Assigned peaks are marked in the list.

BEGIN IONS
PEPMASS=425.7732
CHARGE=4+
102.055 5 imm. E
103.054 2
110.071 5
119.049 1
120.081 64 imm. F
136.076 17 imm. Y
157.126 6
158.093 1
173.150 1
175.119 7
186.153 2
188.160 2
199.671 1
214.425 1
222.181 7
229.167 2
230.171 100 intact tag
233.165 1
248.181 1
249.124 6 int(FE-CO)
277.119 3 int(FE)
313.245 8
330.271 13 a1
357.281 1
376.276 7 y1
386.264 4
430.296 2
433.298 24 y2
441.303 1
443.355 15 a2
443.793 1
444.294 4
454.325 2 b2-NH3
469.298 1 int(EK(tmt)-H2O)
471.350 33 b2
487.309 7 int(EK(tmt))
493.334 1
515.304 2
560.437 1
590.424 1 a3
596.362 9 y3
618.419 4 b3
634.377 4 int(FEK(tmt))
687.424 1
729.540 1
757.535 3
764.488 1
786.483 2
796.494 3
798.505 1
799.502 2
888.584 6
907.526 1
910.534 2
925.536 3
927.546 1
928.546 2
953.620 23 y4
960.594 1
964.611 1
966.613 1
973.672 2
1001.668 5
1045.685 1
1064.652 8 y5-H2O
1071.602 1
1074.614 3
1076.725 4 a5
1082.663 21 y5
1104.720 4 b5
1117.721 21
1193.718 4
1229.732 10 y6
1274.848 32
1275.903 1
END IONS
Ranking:
#1 (tmt)-KLFEK(tmt)YGK(tmt) - about even, 50%
#2 K(tmt)LFEK(tmt)YGK(tmt) - about even, 45%
Localization is not certain.
Precursor neutral mass: 1699.064 Da

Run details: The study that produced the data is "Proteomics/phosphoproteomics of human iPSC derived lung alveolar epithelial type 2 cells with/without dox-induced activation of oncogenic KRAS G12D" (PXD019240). The origin of the sample is Homo sapiens. Conditions of this sample: strain: iPSC line with NKX2-1 GFP and SFTPC tdTomato reporters; material: iPSC-derived alveolar epithelial type 2 cells; genotype: doxycycline-inducible KRAS G12D in AAVS1; extract: whole proteome; tmt mix: doxycycline vs vehicle. Proteins were cut into peptides with trypsin. The instrument was Q Exactive HF-X. Processing: isotope clusters collapsed and converted to charge 1; other peaks left as measured.